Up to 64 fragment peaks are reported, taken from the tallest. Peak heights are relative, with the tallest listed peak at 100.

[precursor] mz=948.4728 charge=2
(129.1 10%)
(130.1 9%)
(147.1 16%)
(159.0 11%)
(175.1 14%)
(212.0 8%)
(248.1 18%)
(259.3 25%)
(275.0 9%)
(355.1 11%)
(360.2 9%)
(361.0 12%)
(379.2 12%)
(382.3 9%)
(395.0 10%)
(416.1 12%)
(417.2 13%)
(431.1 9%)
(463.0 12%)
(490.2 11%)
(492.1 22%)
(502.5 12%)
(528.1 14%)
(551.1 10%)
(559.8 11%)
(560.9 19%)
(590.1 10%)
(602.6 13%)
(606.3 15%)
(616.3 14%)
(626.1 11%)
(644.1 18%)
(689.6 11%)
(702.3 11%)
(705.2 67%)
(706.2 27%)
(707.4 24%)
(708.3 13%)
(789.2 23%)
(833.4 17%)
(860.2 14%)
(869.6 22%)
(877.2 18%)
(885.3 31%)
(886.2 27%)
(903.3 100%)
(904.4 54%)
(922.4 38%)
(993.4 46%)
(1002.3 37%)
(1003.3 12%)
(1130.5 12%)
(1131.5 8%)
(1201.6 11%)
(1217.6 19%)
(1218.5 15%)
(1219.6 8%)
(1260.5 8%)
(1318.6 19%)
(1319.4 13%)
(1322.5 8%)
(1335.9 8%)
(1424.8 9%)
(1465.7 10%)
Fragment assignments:
147.1	y1
248.1	y2
492.1	y4
606.3	y5
903.3	y8
1002.3	y9
1130.5	y10
1217.6	y11
1318.6	y12
1465.7	y13
869.6	y16²⁺
159.0	b2
431.1	b5
993.4	b10
129.1	y1-H2O
360.2	y3-NH3
789.2	y7-NH3
885.3	y8-H2O
212.0	b3-H2O
904.4	y8 iso1
1003.3	y9 iso1
1131.5	y10 iso1
1218.5	y11 iso1
1319.4	y12 iso1
Rank 1: ASASNFTSKVPVTNDETK
ID confidence: confident, 99%
Modified residues: none
Calculated mass: 1894.9272 Da
Precursor error: +2.0 ppm
Matched intensity: 47%
Bonds covered: 11 of 17
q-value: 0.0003
Measured neutral mass: 1894.931 Da
Order not fixed by the main ion series: A1-S2, A3-N5, P11-T13, D15-E16

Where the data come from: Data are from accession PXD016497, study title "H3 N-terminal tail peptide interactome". Organism: Xenopus laevis. Sample details: material: egg extract; extract: biotinylated H3.3 N-terminal tail peptide pull-down, streptavidin beads. Digestion protease: trypsin. Recorded with HCD fragmentation (instrument: Orbitrap Fusion). Fragment m/z values are accurate only to about 0.5.